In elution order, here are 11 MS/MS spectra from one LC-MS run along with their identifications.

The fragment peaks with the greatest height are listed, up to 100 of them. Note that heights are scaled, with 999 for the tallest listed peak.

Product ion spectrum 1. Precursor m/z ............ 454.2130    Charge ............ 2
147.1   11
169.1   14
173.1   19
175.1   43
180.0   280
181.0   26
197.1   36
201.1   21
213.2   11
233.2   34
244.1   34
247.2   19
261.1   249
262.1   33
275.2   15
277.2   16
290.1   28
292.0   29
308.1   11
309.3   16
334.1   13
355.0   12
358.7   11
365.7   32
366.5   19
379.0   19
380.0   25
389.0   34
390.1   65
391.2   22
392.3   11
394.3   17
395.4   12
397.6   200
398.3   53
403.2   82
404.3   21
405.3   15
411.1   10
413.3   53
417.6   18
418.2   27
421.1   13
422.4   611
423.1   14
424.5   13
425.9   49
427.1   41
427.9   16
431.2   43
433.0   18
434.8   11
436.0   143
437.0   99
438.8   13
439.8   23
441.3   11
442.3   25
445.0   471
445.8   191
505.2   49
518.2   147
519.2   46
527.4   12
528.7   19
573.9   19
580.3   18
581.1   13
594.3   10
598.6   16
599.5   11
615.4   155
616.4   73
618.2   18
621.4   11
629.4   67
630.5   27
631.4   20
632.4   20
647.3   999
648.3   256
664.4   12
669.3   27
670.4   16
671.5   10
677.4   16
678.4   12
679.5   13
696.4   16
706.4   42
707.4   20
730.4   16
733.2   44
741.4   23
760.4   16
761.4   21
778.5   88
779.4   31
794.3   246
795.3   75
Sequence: IM[Oxidation]EDLDR [very high, 99%]
Modified residues: oxidation on M2; Formula: C36H62N10O15S; Calculated monoisotopic mass: 906.4117 Da; Error: -0.3 ppm; Measured neutral mass: 906.411 Da
Fragment matches: y1 (175.1) | y2 (290.1) | y3 (403.2) | y4 (518.2) | y5 (647.3) | y6 (794.3) | y6++ (397.6) | b2 (261.1) | b3 (390.1) | b4 (505.2) | b6 (733.2) | a2 (233.2) | prec-H2O++ (445.0) | b3 iso1 (391.2) | y3 iso1 (404.3) | y4 iso1 (519.2) | y5 iso1 (648.3) | y6 iso1 (795.3)

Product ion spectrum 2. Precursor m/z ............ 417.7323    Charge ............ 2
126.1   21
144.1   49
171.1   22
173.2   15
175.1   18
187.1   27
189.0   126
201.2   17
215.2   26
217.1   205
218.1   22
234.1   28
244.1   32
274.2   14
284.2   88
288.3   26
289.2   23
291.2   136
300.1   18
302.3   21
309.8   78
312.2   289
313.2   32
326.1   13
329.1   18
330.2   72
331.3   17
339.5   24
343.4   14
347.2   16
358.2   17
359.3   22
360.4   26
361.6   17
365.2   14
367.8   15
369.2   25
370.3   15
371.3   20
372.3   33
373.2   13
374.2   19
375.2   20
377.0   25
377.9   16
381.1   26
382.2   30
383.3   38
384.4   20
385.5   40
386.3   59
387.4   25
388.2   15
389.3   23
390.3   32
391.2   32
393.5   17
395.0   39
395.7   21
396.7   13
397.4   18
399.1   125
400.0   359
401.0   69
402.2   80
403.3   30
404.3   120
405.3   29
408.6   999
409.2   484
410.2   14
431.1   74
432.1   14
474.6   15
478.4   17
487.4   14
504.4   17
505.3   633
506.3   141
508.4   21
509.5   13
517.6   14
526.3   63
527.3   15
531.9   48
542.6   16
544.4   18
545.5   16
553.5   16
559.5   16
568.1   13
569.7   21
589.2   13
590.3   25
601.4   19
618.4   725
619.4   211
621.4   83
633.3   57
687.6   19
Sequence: DTITIGSK [very high, 99%]
Modified residues: none; Formula: C35H63N9O14; Calculated monoisotopic mass: 833.4494 Da; Error: +0.7 ppm; Measured neutral mass: 833.450 Da
Fragment matches: y2 (234.1) | y3 (291.2) | y4 (404.3) | y5 (505.3) | y6 (618.4) | b2 (217.1) | b3 (330.2) | b3-H2O (312.2) | b5-H2O (526.3) | a2 (189.0) | prec-H2O++ (408.6) | y4 iso1 (405.3) | y5 iso1 (506.3) | b5-H2O iso1 (527.3) | y6 iso1 (619.4)

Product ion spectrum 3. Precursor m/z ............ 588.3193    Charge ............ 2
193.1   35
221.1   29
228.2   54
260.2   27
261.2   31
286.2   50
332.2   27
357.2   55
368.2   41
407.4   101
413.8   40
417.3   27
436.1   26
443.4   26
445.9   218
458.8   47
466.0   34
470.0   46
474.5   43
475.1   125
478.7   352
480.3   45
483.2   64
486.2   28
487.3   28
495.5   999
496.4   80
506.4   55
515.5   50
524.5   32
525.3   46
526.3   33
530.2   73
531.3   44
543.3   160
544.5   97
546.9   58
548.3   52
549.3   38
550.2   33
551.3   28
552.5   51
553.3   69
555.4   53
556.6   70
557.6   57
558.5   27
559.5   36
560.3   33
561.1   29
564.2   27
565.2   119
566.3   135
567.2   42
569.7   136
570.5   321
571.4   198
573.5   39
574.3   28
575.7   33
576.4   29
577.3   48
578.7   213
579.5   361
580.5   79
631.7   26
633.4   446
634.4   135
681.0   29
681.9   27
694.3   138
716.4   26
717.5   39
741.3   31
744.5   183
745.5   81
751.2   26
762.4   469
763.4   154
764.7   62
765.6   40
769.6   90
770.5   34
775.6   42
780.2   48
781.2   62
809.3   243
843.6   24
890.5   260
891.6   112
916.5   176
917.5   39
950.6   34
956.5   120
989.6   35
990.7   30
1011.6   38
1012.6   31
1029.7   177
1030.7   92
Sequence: GEVKEPEFIK [very high, 99%]
Modified residues: none; Formula: C54H86N12O17; Calculated monoisotopic mass: 1174.6234 Da; Error: +0.6 ppm; Measured neutral mass: 1174.624 Da
Fragment matches: y2 (260.2) | y3 (407.4) | y5 (633.4) | y6 (762.4) | y7 (890.5) | y7++ (445.9) | y8 (989.6) | y8++ (495.5) | b3 (286.2) | b5 (543.3) | b7 (769.6) | b8 (916.5) | b9 (1029.7) | y6-H2O (744.5) | b5-H2O (525.3) | b9-H2O (1011.6) | prec-H2O++ (579.5) | y5 iso1 (634.4) | y6-H2O iso1 (745.5) | y6 iso1 (763.4) | b7 iso1 (770.5) | y7 iso1 (891.6) | b8 iso1 (917.5) | b9 iso1 (1030.7)

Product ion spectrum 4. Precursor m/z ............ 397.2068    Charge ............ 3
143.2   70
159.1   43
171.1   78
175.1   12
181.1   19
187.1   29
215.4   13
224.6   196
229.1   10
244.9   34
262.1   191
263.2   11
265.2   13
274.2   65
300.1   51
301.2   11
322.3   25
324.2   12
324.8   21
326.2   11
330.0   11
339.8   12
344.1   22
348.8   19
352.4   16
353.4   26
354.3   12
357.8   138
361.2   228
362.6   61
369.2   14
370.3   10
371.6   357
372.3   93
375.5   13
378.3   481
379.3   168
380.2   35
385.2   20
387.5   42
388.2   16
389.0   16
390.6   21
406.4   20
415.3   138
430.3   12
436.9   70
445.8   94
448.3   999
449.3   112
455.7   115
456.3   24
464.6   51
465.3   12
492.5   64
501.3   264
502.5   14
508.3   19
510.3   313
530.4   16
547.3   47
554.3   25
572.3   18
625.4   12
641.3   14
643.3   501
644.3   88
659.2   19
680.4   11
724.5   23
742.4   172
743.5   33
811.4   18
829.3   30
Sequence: GLEVDEVSVSR [very high, 99%]
Modified residues: none; Formula: C49H84N14O20; Calculated monoisotopic mass: 1188.5986 Da; Error: -0.1 ppm; Measured neutral mass: 1188.599 Da
Fragment matches: y2 (262.1) | y3 (361.2) | y4 (448.3) | y4++ (224.6) | y5 (547.3) | y5++ (274.2) | y8++ (445.8) | y9++ (510.3) | b2 (171.1) | b3 (300.1) | b6 (643.3) | b6++ (322.3) | b7 (742.4) | b7++ (371.6) | b8 (829.3) | b8++ (415.3) | y9-H2O++ (501.3) | b9-H2O++ (455.7) | a2 (143.2) | y4 iso1 (449.3) | b6 iso1 (644.3) | b7 iso1 (743.5)

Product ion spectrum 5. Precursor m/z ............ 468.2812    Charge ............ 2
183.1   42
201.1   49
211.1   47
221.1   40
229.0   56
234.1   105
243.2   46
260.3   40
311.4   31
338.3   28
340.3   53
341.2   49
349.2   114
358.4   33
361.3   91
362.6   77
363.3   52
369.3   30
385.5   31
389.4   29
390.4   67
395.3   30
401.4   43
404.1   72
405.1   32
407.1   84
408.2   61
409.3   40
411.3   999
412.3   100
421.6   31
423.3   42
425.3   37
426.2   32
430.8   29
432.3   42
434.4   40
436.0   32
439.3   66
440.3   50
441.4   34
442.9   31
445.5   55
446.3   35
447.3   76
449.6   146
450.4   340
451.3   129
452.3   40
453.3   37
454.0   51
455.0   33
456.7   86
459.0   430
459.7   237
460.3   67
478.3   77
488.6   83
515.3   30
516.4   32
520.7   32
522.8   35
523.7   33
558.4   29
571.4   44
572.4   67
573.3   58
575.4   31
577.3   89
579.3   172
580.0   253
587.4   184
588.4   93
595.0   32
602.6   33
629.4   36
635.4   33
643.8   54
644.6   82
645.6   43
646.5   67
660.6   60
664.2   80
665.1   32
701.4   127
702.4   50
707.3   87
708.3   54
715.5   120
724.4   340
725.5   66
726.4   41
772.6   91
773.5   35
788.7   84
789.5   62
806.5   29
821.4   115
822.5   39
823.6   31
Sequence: YGQLLTIK [high, 95%]
Modified residues: none; Formula: C44H74N10O12; Calculated monoisotopic mass: 934.5488 Da; Error: -1.0 ppm; Measured neutral mass: 934.548 Da
Fragment matches: y2 (260.3) | y3 (361.3) | y5 (587.4) | y6 (715.5) | y7 (772.6) | b2 (221.1) | b3 (349.2) | b5 (575.4) | b5-NH3 (558.4) | prec-H2O++ (459.0) | y5 iso1 (588.4) | y7 iso1 (773.5)

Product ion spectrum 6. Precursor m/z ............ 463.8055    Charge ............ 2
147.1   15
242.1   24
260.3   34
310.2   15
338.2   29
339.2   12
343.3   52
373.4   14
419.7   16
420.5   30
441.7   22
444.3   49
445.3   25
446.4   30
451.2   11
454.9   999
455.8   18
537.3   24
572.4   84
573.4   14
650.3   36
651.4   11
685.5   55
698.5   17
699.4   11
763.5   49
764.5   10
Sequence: QIIQAIIK [very high, 99%]
Modified residues: none; Formula: C43H79N11O11; Calculated monoisotopic mass: 925.5961 Da; Error: +0.4 ppm; Measured neutral mass: 925.596 Da
Fragment matches: y1 (147.1) | y2 (260.3) | y4 (444.3) | y5 (572.4) | y6 (685.5) | y6++ (343.3) | b2 (242.1) | b3-NH3 (338.2) | b5-NH3 (537.3) | b6-NH3 (650.3) | b7-NH3 (763.5) | prec-H2O++ (454.9) | y5 iso1 (573.4) | b6-NH3 iso1 (651.4) | b7-NH3 iso1 (764.5)

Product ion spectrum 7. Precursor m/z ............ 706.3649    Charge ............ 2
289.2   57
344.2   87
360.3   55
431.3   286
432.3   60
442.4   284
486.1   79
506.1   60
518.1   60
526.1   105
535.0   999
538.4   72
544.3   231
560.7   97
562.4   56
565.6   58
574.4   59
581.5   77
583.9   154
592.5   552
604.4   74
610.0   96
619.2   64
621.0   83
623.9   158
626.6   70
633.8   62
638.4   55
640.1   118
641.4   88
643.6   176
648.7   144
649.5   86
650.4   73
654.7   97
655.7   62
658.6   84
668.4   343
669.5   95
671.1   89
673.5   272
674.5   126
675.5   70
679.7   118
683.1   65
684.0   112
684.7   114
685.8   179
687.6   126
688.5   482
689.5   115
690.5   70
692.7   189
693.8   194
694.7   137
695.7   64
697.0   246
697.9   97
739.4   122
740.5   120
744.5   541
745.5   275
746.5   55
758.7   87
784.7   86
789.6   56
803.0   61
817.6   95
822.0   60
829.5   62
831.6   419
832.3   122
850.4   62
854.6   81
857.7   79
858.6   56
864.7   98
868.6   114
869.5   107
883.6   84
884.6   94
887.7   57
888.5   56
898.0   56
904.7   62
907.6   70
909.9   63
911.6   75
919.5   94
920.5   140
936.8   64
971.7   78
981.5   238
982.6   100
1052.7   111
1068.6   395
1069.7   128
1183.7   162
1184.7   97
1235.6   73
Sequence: DLDPNLAEIAANR [very high, 99%]
Modified residues: none; Formula: C59H98N18O22; Calculated monoisotopic mass: 1410.7103 Da; Error: +3.5 ppm; Measured neutral mass: 1410.715 Da
Fragment matches: y2 (289.2) | y3 (360.3) | y4 (431.3) | y5 (544.3) | y6 (673.5) | y7 (744.5) | y8 (857.7) | y10 (1068.6) | y10++ (535.0) | y11 (1183.7) | y11++ (592.5) | b3 (344.2) | b6 (668.4) | b7 (739.4) | b8 (868.6) | b9 (981.5) | b10 (1052.7) | b8-H2O (850.4) | y4 iso1 (432.3) | b6 iso1 (669.5) | y6 iso1 (674.5) | y7 iso1 (745.5) | y8 iso1 (858.6) | b9 iso1 (982.6) | y10 iso1 (1069.7) | y11 iso1 (1184.7)

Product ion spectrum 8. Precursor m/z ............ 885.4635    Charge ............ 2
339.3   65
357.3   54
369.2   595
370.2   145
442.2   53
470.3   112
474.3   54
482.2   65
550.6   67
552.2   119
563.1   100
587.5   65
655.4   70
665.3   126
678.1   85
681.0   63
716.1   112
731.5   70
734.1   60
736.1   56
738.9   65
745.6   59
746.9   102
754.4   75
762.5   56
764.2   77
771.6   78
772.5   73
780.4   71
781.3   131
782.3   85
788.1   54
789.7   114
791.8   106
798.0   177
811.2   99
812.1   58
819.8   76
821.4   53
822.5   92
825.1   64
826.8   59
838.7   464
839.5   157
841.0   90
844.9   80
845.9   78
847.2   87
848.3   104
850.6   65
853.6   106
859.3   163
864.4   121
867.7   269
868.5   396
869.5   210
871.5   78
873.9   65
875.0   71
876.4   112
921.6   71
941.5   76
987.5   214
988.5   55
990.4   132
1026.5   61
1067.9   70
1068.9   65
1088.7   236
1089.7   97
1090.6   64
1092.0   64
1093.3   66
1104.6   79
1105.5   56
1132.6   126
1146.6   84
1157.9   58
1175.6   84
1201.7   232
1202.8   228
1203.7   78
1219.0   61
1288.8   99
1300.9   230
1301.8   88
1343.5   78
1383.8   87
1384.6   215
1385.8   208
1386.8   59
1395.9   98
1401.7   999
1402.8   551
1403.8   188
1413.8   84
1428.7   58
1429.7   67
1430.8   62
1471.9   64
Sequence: NNQIVLTNEDFIPPR [very high, 99%]
Modified residues: none; Formula: C78H124N22O25; Calculated monoisotopic mass: 1768.9108 Da; Error: +0.9 ppm; Measured neutral mass: 1768.912 Da
Fragment matches: y3 (369.2) | y4 (482.2) | y8 (987.5) | y9 (1088.7) | y10 (1201.7) | y11 (1300.9) | y12 (1413.8) | y13++ (771.6) | b3 (357.3) | b4 (470.3) | b9 (1026.5) | b11 (1288.8) | b12 (1401.7) | b3-H2O (339.3) | b5-NH3 (552.2) | b6-NH3 (665.3) | b12-H2O (1383.8) | b12-NH3 (1384.6) | a4 (442.2) | prec-H2O++ (876.4) | y3 iso1 (370.2) | y8 iso1 (988.5) | y9 iso1 (1089.7) | y11 iso1 (1301.8) | b12-NH3 iso1 (1385.8) | b12 iso1 (1402.8)

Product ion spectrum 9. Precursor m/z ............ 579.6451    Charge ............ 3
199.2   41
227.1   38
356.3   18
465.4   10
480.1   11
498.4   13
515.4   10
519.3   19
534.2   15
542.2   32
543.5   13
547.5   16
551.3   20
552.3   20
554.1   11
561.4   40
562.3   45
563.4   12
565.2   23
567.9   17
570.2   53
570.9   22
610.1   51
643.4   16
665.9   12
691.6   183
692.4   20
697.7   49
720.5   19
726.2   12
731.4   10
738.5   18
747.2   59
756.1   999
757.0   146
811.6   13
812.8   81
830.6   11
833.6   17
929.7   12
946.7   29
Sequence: IIEYAPAFSLDDKVR [high, 90%]
Modified residues: none; Formula: C80H125N19O24; Calculated monoisotopic mass: 1735.9145 Da; Error: -0.6 ppm; Measured neutral mass: 1735.913 Da
Fragment matches: y11++ (610.1) | y12++ (691.6) | y13++ (756.1) | y14++ (812.8) | y14+++ (542.2) | b2 (227.1) | a2 (199.2) | a5 (562.3)

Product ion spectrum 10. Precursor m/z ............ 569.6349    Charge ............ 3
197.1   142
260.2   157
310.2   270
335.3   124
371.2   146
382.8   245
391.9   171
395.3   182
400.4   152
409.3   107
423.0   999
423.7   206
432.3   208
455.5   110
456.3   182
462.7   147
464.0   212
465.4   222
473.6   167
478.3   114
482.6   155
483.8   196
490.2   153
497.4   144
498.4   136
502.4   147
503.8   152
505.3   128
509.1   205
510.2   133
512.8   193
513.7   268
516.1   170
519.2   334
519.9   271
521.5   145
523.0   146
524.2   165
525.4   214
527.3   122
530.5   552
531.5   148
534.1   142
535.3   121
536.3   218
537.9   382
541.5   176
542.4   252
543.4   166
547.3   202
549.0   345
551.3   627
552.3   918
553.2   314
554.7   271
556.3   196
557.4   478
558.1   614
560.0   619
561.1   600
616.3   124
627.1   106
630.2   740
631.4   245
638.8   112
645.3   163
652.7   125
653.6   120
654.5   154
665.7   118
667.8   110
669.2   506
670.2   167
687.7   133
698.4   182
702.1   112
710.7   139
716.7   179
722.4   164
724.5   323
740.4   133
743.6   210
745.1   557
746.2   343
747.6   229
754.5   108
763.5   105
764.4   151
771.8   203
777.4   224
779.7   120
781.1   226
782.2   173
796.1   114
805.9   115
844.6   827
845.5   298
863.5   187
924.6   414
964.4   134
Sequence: AESLM[Oxidation]DTVTIQELIK [very high, 99%]
Modified residues: oxidation on M5; Formula: C73H127N17O27S; Calculated monoisotopic mass: 1705.8808 Da; Error: +1.2 ppm; Measured neutral mass: 1705.883 Da
Fragment matches: y2 (260.2) | y4 (502.4) | y5 (630.2) | y6 (743.6) | y7 (844.6) | y7++ (423.0) | y9++ (523.0) | y12++ (710.7) | b7 (764.4) | b7++ (382.8) | b8 (863.5) | b8++ (432.3) | b9 (964.4) | b12++ (667.8) | b13++ (724.5) | b14++ (781.1) | b10-H2O++ (530.5) | y5 iso1 (631.4) | y7 iso1 (845.5)

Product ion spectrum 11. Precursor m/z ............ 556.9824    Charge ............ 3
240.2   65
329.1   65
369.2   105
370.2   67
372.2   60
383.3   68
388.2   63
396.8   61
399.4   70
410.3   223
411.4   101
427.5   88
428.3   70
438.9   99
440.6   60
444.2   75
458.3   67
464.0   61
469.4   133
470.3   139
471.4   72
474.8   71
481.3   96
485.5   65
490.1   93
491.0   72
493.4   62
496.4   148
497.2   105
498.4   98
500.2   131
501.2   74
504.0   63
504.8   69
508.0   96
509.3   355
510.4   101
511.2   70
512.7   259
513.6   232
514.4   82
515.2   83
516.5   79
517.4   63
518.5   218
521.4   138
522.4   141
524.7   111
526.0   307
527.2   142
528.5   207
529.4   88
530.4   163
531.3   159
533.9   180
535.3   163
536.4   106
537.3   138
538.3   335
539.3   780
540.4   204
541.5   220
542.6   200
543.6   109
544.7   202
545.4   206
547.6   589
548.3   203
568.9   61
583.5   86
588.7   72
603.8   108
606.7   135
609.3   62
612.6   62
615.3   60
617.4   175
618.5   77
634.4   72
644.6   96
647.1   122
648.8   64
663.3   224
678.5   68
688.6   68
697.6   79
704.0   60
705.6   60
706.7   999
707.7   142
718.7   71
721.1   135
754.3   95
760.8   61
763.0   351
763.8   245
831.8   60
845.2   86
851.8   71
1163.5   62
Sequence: GSISIHTENIFPIIK [very high, 99%]
Modified residues: none; Formula: C77H125N19O22; Calculated monoisotopic mass: 1667.9247 Da; Error: +0.4 ppm; Measured neutral mass: 1667.925 Da
Fragment matches: y5 (617.4) | y10++ (606.7) | y11++ (663.3) | y12++ (706.7) | y13++ (763.0) | y13+++ (509.3) | b5 (458.3) | b3-H2O (240.2) | y4 or b9++ (470.3) | y9++ or y14+++ (538.3) | y5 iso1 (618.5)

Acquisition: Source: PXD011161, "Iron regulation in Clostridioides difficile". Sample source (organism): Clostridioides difficile 050-P50-2011. The study examines how Clostridioides difficile adapts to iron limitation and what role the ferric uptake regulator Fur plays, using transcriptomics, proteomics and metabolomics. Wild type and a fur mutant were grown in minimal medium with low (0.2 µM) or high (15 µM) iron and harvested in exponential phase. The enzyme used for digestion was trypsin. Setup: LTQ Orbitrap Elite, CID. Low-resolution MS/MS; allow 0.5 m/z on fragment masses.